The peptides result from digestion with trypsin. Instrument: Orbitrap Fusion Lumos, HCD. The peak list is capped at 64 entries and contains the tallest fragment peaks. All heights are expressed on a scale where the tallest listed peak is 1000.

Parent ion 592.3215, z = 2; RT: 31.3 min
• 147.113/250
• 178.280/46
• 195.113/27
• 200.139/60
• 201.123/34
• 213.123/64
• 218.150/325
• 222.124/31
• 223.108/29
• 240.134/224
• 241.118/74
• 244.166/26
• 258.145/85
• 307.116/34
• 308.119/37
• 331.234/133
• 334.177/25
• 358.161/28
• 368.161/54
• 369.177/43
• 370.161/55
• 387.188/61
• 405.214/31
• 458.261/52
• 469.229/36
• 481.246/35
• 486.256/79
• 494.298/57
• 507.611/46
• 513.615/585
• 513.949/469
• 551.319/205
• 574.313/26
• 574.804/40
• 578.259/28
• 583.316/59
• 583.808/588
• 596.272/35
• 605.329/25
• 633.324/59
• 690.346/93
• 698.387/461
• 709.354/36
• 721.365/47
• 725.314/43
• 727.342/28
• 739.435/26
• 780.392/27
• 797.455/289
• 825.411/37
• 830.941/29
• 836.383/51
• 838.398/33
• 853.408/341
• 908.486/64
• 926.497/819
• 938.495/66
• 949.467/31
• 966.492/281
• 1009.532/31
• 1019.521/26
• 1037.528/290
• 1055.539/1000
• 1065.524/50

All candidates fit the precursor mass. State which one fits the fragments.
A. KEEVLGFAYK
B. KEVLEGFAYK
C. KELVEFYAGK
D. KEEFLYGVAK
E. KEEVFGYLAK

E
Compare the matched b and y ions: 9 for A, 5 for B, 5 for C, 9 for D and 17 for E.

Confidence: secure, 99%
Ion assignments: 147.113 [y1]; 200.139 [y2-18]; 201.123 [y2-17]; 218.150 [y2]; 240.134 [b2-18]; 241.118 [b2-17]; 258.145 [b2]; 331.234 [y3]; 334.177 [int GYL]; 358.161 [int EEV]; 368.161 [int FGY]; 369.177 [b3-18]; 370.161 [b3-17]; 387.188 [b3]; 405.214 [int GYLA]; 458.261 [a4]; 469.229 [b4-17]; 481.246 [int FGYL]; 486.256 [b4]; 494.298 [y4]; 551.319 [y5]; 583.316 [p-18^2+]; 583.808 [p-17^2+]; 605.329 [a5]; 633.324 [b5]; 690.346 [b6]; 698.387 [y6]; 797.455 [y7]; 825.411 [a7]; 836.383 [b7-17]; 853.408 [b7]; 908.486 [y8-18]; 926.497 [y8]; 938.495 [a8]; 949.467 [b8-17]; 966.492 [b8]; 1009.532 [a9]; 1019.521 [b9-18]; 1037.528 [b9]; 1055.539 [y9]